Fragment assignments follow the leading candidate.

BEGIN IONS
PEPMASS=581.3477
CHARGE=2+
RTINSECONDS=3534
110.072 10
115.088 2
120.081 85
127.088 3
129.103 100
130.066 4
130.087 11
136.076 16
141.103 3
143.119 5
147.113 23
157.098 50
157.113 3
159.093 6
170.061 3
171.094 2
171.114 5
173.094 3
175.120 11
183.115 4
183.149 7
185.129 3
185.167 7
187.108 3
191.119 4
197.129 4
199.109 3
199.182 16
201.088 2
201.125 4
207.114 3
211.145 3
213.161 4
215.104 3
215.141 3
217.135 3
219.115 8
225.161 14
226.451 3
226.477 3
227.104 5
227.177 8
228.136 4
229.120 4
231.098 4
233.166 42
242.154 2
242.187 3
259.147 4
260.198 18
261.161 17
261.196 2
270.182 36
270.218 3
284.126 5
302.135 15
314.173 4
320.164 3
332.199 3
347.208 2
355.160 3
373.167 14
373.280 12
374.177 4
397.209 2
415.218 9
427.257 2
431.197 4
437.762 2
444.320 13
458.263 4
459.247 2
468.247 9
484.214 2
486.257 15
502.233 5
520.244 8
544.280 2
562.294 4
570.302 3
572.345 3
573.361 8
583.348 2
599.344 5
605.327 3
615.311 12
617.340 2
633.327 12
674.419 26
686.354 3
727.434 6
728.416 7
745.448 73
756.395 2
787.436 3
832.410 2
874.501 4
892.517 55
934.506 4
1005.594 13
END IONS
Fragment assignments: 147.113 -> y1+ +K; 260.198 -> y2+ +L; 373.280 -> y3+ +L; 444.320 -> y4+ +A; 573.361 -> y5+ +E; 745.448 -> y7+ +AT; 892.517 -> y8+ +F; 1005.594 -> y9+ +L; 157.098 -> b2+ +GV; 270.182 -> b3+ +L; 130.087 -> y1-NH3+; 727.434 -> y7-H2O+; 728.416 -> y7-NH3+; 874.501 -> y8-H2O+; 437.762 -> y8-H2O++; 129.103 -> a2+; 242.187 -> a3+; 572.345 -> parent-H2O++; 173.094 -> int. AT; 185.129 -> int. AL; 185.167 -> int. VL-CO; 191.119 -> int. FA-CO; 199.182 -> int. LL-CO; 201.088 -> int. EA; 213.161 -> int. VL; 219.115 -> int. FA; 227.177 -> int. LL; 231.098 -> int. TE; 233.166 -> int. LF-CO; 261.161 -> int. LF; 284.126 -> int. ATE-H2O; 302.135 -> int. ATE; 314.173 -> int. EAL; 320.164 -> int. FAT; 332.199 -> int. LFA; 415.218 -> int. TEAL; 427.257 -> int. EALL; 120.081 -> F immonium
Match: GVLFATEALLK
P(correct): 99%
Modified residues: none | Monoisotopic mass: 1160.6805 Da | Mass error: +0.3 ppm | Bonds covered: 8 of 10 | Residues whose order the peaks leave open: G1-V2, A5-T6

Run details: Protein digestion was performed with trypsin. The spectra were recorded with HCD fragmentation.